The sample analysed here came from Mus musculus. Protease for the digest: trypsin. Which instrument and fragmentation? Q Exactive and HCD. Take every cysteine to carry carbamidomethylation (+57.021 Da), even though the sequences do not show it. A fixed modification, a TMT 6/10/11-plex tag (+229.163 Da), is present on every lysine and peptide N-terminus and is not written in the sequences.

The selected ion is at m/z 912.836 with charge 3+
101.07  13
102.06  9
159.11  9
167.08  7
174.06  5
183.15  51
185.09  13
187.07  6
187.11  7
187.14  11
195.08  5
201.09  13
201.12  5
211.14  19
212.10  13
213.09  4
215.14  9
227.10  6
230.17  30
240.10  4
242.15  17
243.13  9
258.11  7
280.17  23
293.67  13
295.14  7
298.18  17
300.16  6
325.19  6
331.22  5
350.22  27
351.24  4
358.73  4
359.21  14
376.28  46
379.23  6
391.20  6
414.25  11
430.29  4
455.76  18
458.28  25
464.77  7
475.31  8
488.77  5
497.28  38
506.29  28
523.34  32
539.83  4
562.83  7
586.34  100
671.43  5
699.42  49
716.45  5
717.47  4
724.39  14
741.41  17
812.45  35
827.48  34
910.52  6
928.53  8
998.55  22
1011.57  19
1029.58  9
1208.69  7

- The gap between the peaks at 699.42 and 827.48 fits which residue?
  The step is 128.06; glutamine (Q) has residue mass 128.06 and matches it.

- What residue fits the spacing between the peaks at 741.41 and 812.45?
  Taking the difference yields 71.04, in agreement with alanine (A), residue mass 71.04.

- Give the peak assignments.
  y1 +K	376.28
y2 +F	523.34
y3 +W[Dioxidation]	741.41
y4 +A	812.45
y6 +SV	998.55
y8 +PI	1208.69
b1 +E	359.21
b2 +V	458.28
b3 +Q	586.34
b4 +L	699.42
b5 +Q	827.48
b6 +T	928.53
b7 +T	1029.58
y3-NH3	724.39
b6-H2O	910.52
b7-H2O	1011.57
a1	331.22
a2	430.29
a4	671.43
internal SV-CO	159.11
internal PI-CO	183.15
internal EG	187.07
internal SV	187.11
internal TI-CO	187.14
internal AE	201.09
internal IS	201.12
internal PI	211.14
internal TI	215.14
internal EP	227.10
internal EGA-H2O	240.10
internal QL	242.15
internal IE	243.13
internal EGA	258.11
internal PIS-H2O	280.17
internal PIS	298.18
internal IEG	300.16
Imm-Q	101.07
Imm-E	102.06
cleaved tag	230.17

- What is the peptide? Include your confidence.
  EVQLQTTIEGAEPISVAW[Dioxidation]FK - 0.90

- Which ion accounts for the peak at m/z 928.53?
  The annotation at m/z 928.53 is b6, which stands for the first 6 residues (EVQLQT), charge 1+.